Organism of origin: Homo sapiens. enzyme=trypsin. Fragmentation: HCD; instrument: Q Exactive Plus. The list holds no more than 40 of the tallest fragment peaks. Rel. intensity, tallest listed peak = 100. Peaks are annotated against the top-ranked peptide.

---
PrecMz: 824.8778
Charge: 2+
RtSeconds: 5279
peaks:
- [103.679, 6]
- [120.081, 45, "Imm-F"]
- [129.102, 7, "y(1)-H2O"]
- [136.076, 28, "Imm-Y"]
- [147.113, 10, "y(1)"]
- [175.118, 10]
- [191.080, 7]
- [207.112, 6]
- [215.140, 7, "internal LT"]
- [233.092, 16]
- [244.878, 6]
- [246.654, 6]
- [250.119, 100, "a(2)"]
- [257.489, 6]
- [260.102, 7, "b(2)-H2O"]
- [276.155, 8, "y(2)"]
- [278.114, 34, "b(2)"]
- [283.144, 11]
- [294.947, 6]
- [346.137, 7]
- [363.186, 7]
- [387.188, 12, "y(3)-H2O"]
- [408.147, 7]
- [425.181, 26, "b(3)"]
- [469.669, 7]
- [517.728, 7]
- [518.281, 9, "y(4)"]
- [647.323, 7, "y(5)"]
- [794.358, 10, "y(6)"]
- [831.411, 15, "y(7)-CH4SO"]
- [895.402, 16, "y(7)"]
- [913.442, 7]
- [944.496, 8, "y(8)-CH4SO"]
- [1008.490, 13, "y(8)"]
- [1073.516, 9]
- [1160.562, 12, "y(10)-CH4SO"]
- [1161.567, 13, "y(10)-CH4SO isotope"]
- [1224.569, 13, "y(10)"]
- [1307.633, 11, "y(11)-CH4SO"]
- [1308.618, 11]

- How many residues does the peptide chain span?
  It has 13 residues.

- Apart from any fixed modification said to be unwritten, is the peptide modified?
  Yes. Modification list: oxidation on M8.

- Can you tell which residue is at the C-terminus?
  K (lysine).

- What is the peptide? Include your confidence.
  NYFSELTM[Oxidation]ELEEK, near certain, 99%